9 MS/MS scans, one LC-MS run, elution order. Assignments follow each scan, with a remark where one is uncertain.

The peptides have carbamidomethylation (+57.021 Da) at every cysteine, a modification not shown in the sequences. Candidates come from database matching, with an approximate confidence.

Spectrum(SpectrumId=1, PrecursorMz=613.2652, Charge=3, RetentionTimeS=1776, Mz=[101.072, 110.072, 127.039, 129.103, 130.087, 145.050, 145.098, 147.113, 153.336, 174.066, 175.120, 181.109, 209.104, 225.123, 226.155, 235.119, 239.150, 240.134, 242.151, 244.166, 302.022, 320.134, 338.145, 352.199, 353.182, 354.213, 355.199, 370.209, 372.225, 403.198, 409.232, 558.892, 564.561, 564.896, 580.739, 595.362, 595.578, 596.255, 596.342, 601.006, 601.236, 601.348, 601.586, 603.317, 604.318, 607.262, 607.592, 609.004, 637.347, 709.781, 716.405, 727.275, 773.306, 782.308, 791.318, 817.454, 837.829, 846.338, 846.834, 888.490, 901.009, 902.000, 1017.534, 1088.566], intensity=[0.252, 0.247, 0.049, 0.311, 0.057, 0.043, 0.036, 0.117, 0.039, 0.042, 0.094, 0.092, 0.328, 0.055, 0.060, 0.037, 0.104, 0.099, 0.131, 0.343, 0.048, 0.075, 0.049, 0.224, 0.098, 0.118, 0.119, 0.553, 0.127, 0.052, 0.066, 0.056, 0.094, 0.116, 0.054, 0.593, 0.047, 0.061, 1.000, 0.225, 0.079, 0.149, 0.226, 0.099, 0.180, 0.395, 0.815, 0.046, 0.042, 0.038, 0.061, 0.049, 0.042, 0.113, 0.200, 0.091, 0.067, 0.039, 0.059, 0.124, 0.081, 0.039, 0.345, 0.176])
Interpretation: QKYEESQSELESSQK + a calcium ion in place of two protons (+37.947 Da) (site open), probability 0.35
Annotated peaks:
m/z 101.072: a1
m/z 129.103: y1-H2O
m/z 130.087: y1-NH3
m/z 147.113: y1
m/z 225.123: y4^2
m/z 239.150: b2-H2O
m/z 240.134: b2-NH3
m/z 403.198: b3-NH3
m/z 580.739: y10^2
m/z 607.262: precursor-H2O^3
m/z 607.592: precursor-NH3^3
m/z 709.781: y12^2
m/z 773.306: b13-H2O^2
m/z 782.308: b13^2
m/z 791.318: y13^2
m/z 837.829: b14-NH3^2
m/z 846.338: b14^2
m/z 846.834: b14^2 isotope

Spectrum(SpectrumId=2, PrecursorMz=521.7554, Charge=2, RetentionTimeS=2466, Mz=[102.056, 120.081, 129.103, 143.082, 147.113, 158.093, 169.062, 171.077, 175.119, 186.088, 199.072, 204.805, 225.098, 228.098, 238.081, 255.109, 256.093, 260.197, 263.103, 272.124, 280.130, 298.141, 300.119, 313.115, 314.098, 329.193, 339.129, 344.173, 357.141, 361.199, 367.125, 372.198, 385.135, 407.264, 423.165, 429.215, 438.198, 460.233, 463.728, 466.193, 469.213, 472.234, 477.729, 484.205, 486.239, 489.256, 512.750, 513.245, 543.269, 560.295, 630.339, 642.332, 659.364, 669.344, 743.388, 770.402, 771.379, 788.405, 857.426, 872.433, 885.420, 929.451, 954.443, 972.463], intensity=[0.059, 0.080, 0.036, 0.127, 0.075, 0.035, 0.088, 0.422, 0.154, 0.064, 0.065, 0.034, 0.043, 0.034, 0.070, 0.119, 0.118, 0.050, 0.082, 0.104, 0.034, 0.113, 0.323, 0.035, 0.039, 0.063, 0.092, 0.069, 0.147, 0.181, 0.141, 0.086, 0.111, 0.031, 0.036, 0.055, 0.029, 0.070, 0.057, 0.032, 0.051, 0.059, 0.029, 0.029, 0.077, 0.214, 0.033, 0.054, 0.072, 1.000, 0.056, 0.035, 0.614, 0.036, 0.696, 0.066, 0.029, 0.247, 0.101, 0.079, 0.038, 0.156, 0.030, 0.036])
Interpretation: ANS(-18.01)EVAQWR, probability 0.90
Annotated peaks:
m/z 102.056: E immonium
m/z 158.093: a2
m/z 169.062: b2-NH3
m/z 171.077: int. S(-18.01)E-CO
m/z 175.119: y1
m/z 186.088: b2
m/z 199.072: int. S(-18.01)E
m/z 238.081: b3-NH3
m/z 255.109: b3
m/z 280.130: int. S(-18.01)EV-H2O
m/z 298.141: int. S(-18.01)EV
m/z 313.115: int. NS(-18.01)E
m/z 344.173: y2-NH3
m/z 361.199: y2
m/z 367.125: b4-NH3
m/z 429.215: y7^2
m/z 466.193: b5-NH3
m/z 472.234: y3-NH3
m/z 477.729: y8-NH3^2
m/z 486.239: y8^2
m/z 489.256: y3
m/z 512.750: precursor-H2O^2
m/z 513.245: precursor-NH3^2
m/z 543.269: y4-NH3
m/z 560.295: y4
m/z 642.332: y5-NH3
m/z 659.364: y5
m/z 770.402: y6-H2O
m/z 771.379: y6-NH3
m/z 788.405: y6
m/z 857.426: y7
m/z 954.443: y8-NH3

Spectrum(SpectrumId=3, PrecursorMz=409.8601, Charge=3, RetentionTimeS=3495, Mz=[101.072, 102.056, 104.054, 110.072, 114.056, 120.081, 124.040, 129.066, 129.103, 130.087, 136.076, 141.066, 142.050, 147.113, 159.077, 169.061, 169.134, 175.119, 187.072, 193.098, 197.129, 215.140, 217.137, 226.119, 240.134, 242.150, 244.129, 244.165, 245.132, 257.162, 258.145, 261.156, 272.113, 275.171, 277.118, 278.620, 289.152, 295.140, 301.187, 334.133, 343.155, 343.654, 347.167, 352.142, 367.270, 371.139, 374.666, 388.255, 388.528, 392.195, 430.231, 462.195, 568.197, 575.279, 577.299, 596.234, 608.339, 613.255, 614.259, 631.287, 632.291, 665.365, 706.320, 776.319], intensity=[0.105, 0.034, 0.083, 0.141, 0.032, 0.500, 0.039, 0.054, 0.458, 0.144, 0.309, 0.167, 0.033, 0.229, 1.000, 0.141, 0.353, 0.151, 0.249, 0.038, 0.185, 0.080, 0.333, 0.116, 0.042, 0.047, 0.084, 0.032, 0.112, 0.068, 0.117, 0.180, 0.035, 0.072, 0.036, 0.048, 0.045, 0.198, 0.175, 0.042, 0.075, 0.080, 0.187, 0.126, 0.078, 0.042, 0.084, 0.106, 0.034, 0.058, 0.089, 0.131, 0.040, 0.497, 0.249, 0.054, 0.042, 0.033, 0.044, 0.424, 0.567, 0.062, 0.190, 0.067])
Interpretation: MM(+15.99)HFGGYIQK, probability 0.65; alternatively M(+15.99)MHFGGYIQK, probability 0.20
Annotated peaks for the leading candidate:
m/z 101.072: Q immonium
m/z 104.054: M immonium
m/z 110.072: H immonium
m/z 120.081: F immonium
m/z 129.103: y1-H2O
m/z 130.087: y1-NH3
m/z 136.076: Y immonium
m/z 147.113: y1
m/z 257.162: y2-H2O
m/z 258.145: y2-NH3
m/z 275.171: y2
m/z 352.142: b3-CH4SO
m/z 388.255: y3
m/z 388.528: precursor-CH4SO^3
m/z 608.339: y5
m/z 613.255: b6-CH4SO
m/z 665.365: y6
m/z 776.319: b7-CH4SO

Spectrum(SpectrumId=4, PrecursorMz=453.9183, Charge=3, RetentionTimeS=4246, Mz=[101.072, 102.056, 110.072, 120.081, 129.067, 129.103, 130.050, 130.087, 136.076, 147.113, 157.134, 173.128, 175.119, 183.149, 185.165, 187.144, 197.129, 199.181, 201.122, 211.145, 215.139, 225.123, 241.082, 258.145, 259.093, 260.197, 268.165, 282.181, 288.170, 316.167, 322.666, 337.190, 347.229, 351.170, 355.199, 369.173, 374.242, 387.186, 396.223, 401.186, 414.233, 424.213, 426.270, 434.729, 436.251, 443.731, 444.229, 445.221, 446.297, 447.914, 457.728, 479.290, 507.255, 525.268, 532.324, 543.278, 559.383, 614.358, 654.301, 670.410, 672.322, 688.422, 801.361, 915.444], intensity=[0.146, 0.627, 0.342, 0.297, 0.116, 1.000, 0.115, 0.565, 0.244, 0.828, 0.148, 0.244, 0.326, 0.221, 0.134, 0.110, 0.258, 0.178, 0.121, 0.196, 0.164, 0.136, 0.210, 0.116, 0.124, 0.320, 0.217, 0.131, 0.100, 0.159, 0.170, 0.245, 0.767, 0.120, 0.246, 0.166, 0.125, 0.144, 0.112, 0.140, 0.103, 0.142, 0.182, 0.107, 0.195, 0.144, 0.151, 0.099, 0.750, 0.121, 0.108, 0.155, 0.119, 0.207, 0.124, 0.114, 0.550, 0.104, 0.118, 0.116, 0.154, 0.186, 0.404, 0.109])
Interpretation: no peptide assigned

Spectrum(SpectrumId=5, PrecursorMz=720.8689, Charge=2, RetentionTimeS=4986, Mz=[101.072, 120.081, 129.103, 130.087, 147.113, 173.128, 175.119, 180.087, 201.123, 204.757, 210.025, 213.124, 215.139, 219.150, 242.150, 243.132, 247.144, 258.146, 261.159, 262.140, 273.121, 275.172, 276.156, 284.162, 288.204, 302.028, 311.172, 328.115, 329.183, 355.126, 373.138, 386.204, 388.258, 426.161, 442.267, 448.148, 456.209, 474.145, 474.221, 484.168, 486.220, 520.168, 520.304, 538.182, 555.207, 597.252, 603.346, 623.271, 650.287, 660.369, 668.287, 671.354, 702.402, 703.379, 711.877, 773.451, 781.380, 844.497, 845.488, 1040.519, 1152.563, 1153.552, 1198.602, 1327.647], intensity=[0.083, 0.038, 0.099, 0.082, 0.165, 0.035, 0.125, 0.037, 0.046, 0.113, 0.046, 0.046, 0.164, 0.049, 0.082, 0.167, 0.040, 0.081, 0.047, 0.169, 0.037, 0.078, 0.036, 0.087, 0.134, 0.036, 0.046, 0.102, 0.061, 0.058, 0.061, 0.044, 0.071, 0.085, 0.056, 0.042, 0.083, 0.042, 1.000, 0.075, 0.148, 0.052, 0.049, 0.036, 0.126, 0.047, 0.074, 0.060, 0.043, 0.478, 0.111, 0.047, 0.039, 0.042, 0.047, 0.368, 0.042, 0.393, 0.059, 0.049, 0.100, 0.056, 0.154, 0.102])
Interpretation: IED(-18.01)EQALGSQLQK, probability 0.60; alternatively IEDE(-18.01)QALGSQLQK, probability 0.25
Annotated peaks for the leading candidate:
m/z 101.072: Q immonium
m/z 129.103: y1-H2O
m/z 130.087: y1-NH3
m/z 147.113: y1
m/z 215.139: a2
m/z 242.150: int. QL
m/z 243.132: b2
m/z 258.146: y2-NH3
m/z 273.121: int. GSQ
m/z 275.172: y2
m/z 311.172: int. SQL-H2O
m/z 329.183: int. SQL
m/z 355.126: int. D(-18.01)EQ
m/z 386.204: int. LGSQ
m/z 388.258: y3
m/z 426.161: int. D(-18.01)EQA
m/z 484.168: int. ED(-18.01)EQ
m/z 597.252: b5
m/z 603.346: y5
m/z 650.287: b6-H2O
m/z 660.369: y6
m/z 668.287: b6
m/z 773.451: y7
m/z 781.380: b7
m/z 844.497: y8
m/z 1198.602: y11
m/z 1327.647: y12

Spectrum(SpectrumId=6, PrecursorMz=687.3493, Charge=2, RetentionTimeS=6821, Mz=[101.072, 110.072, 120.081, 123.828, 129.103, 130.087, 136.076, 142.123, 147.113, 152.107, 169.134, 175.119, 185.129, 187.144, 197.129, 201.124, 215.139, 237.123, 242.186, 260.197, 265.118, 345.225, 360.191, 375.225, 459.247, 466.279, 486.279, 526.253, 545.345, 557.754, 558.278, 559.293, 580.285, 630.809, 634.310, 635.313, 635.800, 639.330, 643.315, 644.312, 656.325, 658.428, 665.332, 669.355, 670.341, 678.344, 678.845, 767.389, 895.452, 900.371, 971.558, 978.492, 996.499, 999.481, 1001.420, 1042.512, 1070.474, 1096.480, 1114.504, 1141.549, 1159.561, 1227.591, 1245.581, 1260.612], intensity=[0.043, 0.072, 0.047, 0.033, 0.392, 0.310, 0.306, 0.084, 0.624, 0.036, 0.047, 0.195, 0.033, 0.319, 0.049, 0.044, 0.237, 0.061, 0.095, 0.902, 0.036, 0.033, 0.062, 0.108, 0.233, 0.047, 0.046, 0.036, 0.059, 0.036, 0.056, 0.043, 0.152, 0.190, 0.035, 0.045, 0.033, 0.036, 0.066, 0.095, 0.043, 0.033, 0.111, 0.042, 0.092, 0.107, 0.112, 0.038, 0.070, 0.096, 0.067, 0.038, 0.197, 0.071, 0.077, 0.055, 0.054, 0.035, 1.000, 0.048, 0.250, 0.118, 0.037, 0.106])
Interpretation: LTYTQQLEDLK with a sodium ion in place of a proton (+21.982 Da); the site is not settled, probability 0.90
Annotated peaks:
m/z 101.072: Q immonium
m/z 129.103: y1-H2O
m/z 130.087: y1-NH3
m/z 136.076: Y immonium
m/z 147.113: y1
m/z 187.144: a2
m/z 197.129: b2-H2O
m/z 215.139: b2
m/z 237.123: int. TY-CO
m/z 242.186: y2-H2O
m/z 260.197: y2
m/z 265.118: int. TY
m/z 360.191: b3-H2O
m/z 375.225: y3
m/z 526.253: y4
m/z 580.285: y9^2
m/z 630.809: y10^2
m/z 639.330: y5
m/z 678.344: precursor-H2O^2
m/z 678.845: precursor-H2O^2 isotope
m/z 767.389: y6
m/z 895.452: y7
m/z 978.492: y8-H2O
m/z 996.499: y8
m/z 999.481: b8
m/z 1114.504: b9
m/z 1141.549: y9-H2O
m/z 1159.561: y9
m/z 1227.591: b10
m/z 1260.612: y10

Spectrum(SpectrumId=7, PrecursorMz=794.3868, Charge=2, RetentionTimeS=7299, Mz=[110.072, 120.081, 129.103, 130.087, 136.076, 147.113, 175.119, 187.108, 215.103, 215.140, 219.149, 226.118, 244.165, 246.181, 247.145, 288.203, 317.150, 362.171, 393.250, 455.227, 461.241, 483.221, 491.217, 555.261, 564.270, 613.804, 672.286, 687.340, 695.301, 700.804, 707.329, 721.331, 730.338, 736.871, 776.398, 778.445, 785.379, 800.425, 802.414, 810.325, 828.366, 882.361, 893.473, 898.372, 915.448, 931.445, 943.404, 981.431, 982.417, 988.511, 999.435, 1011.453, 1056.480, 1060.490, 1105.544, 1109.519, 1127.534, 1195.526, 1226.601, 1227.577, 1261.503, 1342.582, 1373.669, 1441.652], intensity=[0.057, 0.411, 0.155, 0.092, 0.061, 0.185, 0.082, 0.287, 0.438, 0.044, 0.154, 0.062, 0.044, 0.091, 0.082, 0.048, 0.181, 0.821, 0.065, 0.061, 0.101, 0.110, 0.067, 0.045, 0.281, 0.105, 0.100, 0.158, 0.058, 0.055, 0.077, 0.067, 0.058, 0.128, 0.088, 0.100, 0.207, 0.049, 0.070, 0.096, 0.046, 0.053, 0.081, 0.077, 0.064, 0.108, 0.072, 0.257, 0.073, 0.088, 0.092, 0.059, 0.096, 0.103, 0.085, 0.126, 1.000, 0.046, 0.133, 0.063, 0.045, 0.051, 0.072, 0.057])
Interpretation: DVFVPDDKQEFVK, carrying a sodium ion in place of a proton (+21.982 Da) at an undetermined site, probability 0.90
Annotated peaks:
m/z 120.081: F immonium
m/z 129.103: y1-H2O
m/z 130.087: y1-NH3
m/z 147.113: y1
m/z 187.108: a2
m/z 215.103: b2
m/z 219.149: int. VF-CO
m/z 246.181: y2
m/z 247.145: int. VF
m/z 362.171: b3
m/z 393.250: y3
m/z 461.241: b4
m/z 555.261: y9-H2O^2
m/z 564.270: y9^2
m/z 613.804: y10^2
m/z 687.340: y11^2
m/z 695.301: b6
m/z 721.331: b12^2
m/z 736.871: y12^2
m/z 778.445: y6
m/z 785.379: precursor-H2O^2
m/z 810.325: b7
m/z 893.473: y7
m/z 1109.519: y9-H2O
m/z 1127.534: y9
m/z 1195.526: b10
m/z 1226.601: y10
m/z 1342.582: b11
m/z 1373.669: y11
m/z 1441.652: b12

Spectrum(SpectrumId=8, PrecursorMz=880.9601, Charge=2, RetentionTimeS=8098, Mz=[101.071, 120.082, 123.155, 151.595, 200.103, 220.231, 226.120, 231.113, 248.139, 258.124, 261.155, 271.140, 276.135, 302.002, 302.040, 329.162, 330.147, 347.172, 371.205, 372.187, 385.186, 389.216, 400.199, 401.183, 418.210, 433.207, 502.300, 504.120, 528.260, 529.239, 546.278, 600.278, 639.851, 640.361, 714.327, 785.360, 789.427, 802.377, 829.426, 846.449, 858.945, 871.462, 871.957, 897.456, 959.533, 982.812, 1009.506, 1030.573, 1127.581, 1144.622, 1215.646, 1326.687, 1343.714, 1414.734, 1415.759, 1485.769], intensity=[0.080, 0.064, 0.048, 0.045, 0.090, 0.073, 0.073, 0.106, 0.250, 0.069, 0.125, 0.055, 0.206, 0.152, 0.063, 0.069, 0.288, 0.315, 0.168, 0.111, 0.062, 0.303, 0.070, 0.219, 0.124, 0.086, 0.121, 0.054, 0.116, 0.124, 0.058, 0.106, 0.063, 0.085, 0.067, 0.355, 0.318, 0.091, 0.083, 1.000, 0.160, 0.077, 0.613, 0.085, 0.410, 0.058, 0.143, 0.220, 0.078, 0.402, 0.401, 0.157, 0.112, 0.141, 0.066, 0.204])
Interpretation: QFAAQANAIGPW(+3.99)IQNK, probability 0.90
Annotated peaks:
m/z 101.071: a1
m/z 120.082: F immonium
m/z 200.103: int. AQ
m/z 248.139: a2
m/z 258.124: b2-H2O
m/z 261.155: y2
m/z 271.140: int. AAQ
m/z 276.135: b2
m/z 329.162: b3-H2O
m/z 330.147: b3-NH3
m/z 347.172: b3
m/z 371.205: y3-H2O
m/z 372.187: y3-NH3
m/z 385.186: int. AQAN
m/z 389.216: y3
m/z 400.199: b4-H2O
m/z 401.183: b4-NH3
m/z 418.210: b4
m/z 502.300: y4
m/z 528.260: b5-H2O
m/z 529.239: b5-NH3
m/z 546.278: b5
m/z 600.278: b6-NH3
m/z 714.327: b7-NH3
m/z 785.360: b8-NH3
m/z 789.427: y6
m/z 802.377: b8
m/z 829.426: y7-NH3
m/z 846.449: y7
m/z 871.957: precursor-H2O^2
m/z 897.456: b9-H2O
m/z 959.533: y8
m/z 1030.573: y9
m/z 1127.581: y10-NH3
m/z 1144.622: y10
m/z 1215.646: y11
m/z 1326.687: y12-NH3
m/z 1343.714: y12
m/z 1414.734: y13
m/z 1485.769: y14

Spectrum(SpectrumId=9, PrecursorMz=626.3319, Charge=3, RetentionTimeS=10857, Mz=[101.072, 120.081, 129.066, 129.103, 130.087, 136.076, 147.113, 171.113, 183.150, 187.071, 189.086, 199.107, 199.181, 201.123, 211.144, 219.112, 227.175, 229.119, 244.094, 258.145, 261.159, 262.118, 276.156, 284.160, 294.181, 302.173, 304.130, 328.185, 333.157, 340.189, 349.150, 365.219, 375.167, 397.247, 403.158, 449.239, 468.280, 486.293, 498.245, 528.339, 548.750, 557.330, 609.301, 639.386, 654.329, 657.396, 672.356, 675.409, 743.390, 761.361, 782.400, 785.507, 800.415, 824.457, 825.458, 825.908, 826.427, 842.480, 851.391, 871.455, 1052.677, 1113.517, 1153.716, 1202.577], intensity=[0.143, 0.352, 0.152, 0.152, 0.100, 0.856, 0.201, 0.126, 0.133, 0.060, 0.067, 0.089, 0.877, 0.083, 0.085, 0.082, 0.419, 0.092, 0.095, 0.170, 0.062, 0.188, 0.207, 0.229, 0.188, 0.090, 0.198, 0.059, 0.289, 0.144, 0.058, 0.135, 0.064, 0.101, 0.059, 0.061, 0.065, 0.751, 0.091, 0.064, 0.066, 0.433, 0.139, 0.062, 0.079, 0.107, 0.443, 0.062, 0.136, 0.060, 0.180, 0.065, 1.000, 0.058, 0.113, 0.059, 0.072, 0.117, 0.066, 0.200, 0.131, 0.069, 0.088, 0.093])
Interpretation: LLSTLFAN(-17.03)YAGADAPIEK, probability 0.70
Annotated peaks:
m/z 101.072: int. AG-CO
m/z 120.081: F immonium
m/z 129.066: int. AG
m/z 129.103: y1-H2O
m/z 130.087: y1-NH3
m/z 136.076: Y immonium
m/z 147.113: y1
m/z 183.150: int. PI-CO
m/z 187.071: int. AD
m/z 189.086: int. ST
m/z 199.181: a2
m/z 201.123: int. LS
m/z 211.144: int. PI
m/z 219.112: int. FA
m/z 227.175: b2
m/z 244.094: int. GAD
m/z 258.145: y2-H2O
m/z 261.159: int. LF
m/z 276.156: y2
m/z 284.160: int. LST-H2O
m/z 302.173: int. LST
m/z 340.189: int. PIE
m/z 397.247: b4-H2O
m/z 403.158: int. AN(-17.03)YA
m/z 449.239: int. STLF
m/z 468.280: y4-H2O
m/z 486.293: y4
m/z 528.339: b5
m/z 557.330: y5
m/z 657.396: b6-H2O
m/z 672.356: y6
m/z 675.409: b6
m/z 743.390: y7
m/z 800.415: y8
m/z 825.458: b8-H2O
m/z 825.908: y16^2
m/z 826.427: b8-NH3
m/z 871.455: y9
m/z 1113.517: y11-H2O
m/z 1202.577: y12

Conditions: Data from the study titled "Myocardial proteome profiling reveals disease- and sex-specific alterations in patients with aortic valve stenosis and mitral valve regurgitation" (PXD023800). The origin of the sample is Homo sapiens. Left ventricular myocardial biopsies from patients with aortic valve stenosis, mitral valve regurgitation and healthy donor hearts were profiled by label-free proteomics to find disease- and sex-specific protein changes. Individual samples were measured on an Orbitrap Fusion, and a pooled reference peptide mix from all groups was measured on a Q Exactive HF-X. Sample conditions: run type: pooled QC; method: Q Exactive HF-X, label-free data-dependent acquisition, unfractionated. The proteins underwent trypsin digestion. Spectra were acquired by HCD fragmentation.